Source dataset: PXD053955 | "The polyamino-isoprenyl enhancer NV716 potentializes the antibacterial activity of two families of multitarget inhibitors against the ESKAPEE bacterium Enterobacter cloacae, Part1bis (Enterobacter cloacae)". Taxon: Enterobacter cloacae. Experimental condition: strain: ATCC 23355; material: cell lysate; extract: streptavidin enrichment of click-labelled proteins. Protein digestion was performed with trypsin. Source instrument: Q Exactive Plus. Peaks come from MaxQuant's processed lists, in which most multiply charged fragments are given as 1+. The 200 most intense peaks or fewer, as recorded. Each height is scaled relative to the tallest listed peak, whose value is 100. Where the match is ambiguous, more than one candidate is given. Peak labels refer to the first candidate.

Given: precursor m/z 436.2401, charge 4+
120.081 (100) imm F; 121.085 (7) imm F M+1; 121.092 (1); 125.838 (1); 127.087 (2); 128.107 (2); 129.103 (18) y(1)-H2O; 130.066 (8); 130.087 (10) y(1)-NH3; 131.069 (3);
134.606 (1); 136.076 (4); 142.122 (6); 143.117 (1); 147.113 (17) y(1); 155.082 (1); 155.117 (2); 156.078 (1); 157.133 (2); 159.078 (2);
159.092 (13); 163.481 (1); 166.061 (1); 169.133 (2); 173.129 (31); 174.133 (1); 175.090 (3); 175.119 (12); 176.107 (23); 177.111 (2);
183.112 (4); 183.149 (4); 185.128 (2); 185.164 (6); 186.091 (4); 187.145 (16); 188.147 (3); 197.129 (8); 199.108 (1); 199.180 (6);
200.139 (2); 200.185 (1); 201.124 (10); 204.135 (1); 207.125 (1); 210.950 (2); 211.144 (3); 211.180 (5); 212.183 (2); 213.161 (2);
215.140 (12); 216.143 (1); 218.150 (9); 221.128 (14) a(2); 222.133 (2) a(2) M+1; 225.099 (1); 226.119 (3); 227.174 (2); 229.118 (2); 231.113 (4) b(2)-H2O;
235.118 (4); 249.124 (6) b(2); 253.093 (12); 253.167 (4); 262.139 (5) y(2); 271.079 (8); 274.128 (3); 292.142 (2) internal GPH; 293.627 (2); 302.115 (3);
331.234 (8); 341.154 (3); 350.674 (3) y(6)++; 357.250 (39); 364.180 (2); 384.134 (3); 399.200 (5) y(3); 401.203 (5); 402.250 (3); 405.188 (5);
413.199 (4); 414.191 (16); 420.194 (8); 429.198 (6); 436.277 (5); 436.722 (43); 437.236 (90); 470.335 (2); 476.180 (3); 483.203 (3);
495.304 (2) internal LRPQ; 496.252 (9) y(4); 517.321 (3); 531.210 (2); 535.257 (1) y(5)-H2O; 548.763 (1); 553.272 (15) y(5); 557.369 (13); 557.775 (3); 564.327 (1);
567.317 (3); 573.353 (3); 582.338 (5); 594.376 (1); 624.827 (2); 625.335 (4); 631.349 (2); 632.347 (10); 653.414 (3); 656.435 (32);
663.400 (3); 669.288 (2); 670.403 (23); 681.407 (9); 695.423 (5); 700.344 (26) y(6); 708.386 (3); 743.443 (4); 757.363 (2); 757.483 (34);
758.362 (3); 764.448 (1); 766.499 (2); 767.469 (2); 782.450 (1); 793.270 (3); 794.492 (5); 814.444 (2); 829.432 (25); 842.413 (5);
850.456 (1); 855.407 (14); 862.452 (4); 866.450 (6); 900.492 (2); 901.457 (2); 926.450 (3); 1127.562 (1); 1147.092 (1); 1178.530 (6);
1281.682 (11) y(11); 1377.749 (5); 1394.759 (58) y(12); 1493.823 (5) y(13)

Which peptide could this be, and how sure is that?
FTVLRPQSLFGPHDK - firm, 99%